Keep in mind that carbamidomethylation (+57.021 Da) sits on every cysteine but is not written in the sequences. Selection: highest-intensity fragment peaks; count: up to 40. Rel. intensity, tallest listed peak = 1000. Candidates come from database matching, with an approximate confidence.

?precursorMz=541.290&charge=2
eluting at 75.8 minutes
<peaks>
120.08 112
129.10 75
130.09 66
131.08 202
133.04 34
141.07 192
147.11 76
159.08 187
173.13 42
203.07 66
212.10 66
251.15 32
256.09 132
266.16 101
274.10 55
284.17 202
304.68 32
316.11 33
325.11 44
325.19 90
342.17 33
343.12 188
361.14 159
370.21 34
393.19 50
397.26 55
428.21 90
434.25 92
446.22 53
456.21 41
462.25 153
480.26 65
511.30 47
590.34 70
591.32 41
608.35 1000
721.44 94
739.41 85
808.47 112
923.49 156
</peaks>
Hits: {"GTDSIPNLHK": 0.90}
Calculated monoisotopic mass: 1080.5564 Da; Explained intensity: 81%
Peak identities:
129.10  y(1)-H2O
130.09  y(1)-NH3
131.08  a(2)
141.07  b(2)-H2O
147.11  y(1)
159.08  b(2)
203.07  int. DS
212.10  int. PN
251.15  int. LH
256.09  b(3)-H2O
266.16  y(2)-H2O
274.10  b(3)
284.17  y(2)
304.68  y(5)++
325.19  int. IPN
343.12  b(4)-H2O
361.14  b(4)
397.26  y(3)
456.21  b(5)-H2O
462.25  y(8)++
511.30  y(4)
591.32  y(5)-NH3
608.35  y(5)
721.44  y(6)
808.47  y(7)
923.49  y(8)

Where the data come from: The protein sample was treated with trypsin for digestion. The measurements used Orbitrap Exploris 480 as the mass spectrometer and HCD for fragmentation.